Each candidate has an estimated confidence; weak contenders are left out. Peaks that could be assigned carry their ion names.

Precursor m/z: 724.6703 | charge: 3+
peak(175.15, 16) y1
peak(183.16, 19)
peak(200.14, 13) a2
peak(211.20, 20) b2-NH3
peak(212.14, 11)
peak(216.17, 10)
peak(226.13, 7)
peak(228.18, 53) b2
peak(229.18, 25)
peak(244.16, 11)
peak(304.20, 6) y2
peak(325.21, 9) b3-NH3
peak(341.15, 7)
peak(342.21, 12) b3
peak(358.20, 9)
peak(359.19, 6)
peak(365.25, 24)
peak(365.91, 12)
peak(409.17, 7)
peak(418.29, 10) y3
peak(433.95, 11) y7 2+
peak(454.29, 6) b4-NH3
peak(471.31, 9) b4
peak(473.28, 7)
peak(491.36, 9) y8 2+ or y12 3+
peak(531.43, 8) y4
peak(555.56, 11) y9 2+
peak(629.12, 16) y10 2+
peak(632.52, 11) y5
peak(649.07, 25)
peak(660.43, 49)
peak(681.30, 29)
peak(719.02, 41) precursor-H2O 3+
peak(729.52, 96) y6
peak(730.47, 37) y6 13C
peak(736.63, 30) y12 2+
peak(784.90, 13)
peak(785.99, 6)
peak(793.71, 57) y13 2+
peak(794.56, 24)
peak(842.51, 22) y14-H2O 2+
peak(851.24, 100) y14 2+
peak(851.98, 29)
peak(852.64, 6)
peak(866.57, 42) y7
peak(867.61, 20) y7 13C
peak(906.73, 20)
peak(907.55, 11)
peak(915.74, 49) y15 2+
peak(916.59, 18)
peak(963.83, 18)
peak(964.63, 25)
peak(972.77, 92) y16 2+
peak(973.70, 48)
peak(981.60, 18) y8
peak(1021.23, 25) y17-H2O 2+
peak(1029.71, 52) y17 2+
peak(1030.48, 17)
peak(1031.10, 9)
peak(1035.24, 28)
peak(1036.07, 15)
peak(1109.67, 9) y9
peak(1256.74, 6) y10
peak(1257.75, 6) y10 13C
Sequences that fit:
1. INNEDN[+0.9840]SQFKDHPTLNER | 0.55
2. INNEDNSQ[+0.9840]FKDHPTLNER | 0.40
Same sequence; the site is what is uncertain.
Organism: Homo sapiens; Precursor neutral mass: 2170.989 Da

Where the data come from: Sample: Homo sapiens. Sample conditions: strain: HEK293T; material: cells; treatment: tandem affinity purification with SFB-TLK1 bait; extract: streptavidin and S-protein affinity purified complexes. The digestion used trypsin. Instrument | Orbitrap Fusion Lumos. Expect fragment mass errors of up to 0.5 m/z.